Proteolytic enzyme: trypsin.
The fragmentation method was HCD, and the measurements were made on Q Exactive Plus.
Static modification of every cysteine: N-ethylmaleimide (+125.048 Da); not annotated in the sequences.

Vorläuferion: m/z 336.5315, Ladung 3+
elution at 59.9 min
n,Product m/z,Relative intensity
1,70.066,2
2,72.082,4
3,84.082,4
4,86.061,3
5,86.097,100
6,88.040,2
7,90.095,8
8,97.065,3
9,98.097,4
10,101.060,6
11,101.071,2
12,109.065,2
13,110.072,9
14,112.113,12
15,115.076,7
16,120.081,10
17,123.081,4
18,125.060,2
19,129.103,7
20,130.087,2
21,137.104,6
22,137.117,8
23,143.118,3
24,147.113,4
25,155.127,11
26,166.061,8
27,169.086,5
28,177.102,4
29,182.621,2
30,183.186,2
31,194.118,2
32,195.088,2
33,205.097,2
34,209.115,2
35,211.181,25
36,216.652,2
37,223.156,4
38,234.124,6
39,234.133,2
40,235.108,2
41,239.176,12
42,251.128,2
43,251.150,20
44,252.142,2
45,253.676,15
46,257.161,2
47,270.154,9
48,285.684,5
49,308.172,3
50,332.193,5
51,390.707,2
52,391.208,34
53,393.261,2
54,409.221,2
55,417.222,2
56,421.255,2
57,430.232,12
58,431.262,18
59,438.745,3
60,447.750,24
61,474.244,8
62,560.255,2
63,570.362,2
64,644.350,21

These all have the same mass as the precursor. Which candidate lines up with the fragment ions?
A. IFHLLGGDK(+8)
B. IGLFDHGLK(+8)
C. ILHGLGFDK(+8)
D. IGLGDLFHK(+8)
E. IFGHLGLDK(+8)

Choice C (ILHGLGFDK(+8)). For the b and y ions, the match counts are 3 for A, 3 for B, 10 for C, 2 for D and 3 for E.

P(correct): 0.99
Identified fragments: y1 at 155.127, y2 at 270.154, y3 at 417.222, y3(2+) at 209.115, y4 at 474.244, y6 at 644.350, y7(2+) at 391.208, y8(2+) at 447.750, b3(2+) at 182.621, b4 at 421.255, y1-18 at 137.117, y2-18 at 252.142, y8-18(2+) at 438.745, a4 at 393.261, int(GF-28) at 177.102, int(HG) at 195.088, int(GF) at 205.097, int(LH-28) at 223.156, int(LH) at 251.150, int(LHG) at 308.172, imm. L/I at 86.097, imm. D at 88.040, imm. H at 110.072, imm. F at 120.081